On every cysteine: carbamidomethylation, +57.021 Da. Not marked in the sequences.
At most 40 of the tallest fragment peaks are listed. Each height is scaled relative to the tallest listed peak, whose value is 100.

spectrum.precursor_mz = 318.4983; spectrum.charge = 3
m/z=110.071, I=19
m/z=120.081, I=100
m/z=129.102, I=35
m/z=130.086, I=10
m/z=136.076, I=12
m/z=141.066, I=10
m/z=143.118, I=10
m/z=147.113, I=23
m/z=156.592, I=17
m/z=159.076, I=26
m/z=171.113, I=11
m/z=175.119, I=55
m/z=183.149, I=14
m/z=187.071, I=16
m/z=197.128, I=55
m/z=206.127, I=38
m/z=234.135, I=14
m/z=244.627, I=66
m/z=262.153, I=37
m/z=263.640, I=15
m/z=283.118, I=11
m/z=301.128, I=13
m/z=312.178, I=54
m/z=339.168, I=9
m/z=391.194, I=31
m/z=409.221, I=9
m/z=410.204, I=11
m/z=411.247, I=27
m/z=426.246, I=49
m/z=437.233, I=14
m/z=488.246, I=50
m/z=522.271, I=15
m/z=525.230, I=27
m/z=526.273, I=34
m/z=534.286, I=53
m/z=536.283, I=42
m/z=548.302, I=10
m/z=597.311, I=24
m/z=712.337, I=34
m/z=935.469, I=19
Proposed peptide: QLDADVHR
Confidence: firm
Modifications: none
Precursor error: +0.4 ppm
Backbone bonds with an ion: 6 of 7
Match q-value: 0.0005
Neutral mass: 952.473 Da
Ions assigned: imm. H at 110.07; y2^2+ at 156.59; y1 at 175.12; y3^2+ at 206.13; y4^2+ at 263.64; y2 at 312.18; b3-H2O at 339.17; b4-H2O at 410.20; y3 at 411.25; b5-H2O at 525.23; y4 at 526.27; y5 at 597.31; y6 at 712.34

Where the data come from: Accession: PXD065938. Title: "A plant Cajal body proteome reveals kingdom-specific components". Organism of origin: Nicotiana benthamiana. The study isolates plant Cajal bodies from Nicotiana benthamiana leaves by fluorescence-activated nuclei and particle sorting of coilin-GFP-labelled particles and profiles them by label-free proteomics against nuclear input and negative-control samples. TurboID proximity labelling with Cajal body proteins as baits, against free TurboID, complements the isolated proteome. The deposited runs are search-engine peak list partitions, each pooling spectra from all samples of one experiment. Recorded for this sample: material: leaf nuclear fractions and isolated Cajal bodies; extract: fluorescence-activated sorted nuclei and particles, crosslink reversed; method: label-free, Orbitrap Exploris 480, top20 HCD; pooled peak list. Protease: trypsin. Where isotope peaks gave a fragment's charge, it was converted to its singly charged m/z.